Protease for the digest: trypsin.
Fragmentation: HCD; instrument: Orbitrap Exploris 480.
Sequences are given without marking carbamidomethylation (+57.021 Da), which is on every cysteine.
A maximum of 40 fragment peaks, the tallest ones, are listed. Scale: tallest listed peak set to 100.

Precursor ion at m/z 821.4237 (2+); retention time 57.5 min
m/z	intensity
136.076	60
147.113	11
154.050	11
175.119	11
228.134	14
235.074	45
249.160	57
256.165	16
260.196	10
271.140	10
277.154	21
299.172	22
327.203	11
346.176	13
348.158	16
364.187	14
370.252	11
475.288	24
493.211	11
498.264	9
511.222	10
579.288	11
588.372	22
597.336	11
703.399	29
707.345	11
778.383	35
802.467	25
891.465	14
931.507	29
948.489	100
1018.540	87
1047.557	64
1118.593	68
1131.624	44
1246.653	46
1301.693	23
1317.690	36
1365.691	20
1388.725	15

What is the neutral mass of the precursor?
1640.833 Da, i.e. (m/z − 1.00728) × 2.

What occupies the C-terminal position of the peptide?
It is lysine (K).

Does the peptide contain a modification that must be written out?
Yes. To be listed: oxidation on M4.

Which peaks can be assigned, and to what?
136.076: imm(Y)
147.113: y1
235.074: internal-SM[Oxidation]
249.160: a2
260.196: y2
277.154: b2
346.176: b3-H2O
348.158: internal-SM[Oxidation]L
364.187: b3
475.288: y4
493.211: b4-H2O
511.222: b4
588.372: y5
703.399: y6
802.467: y7
931.507: y8
1018.540: y9
1131.624: y10
1301.693: y12-CH4SO
1365.691: y12

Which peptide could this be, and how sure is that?
LYSM[Oxidation]LSEVDLSQIK [very high]

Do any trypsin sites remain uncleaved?
Missed sites: 0.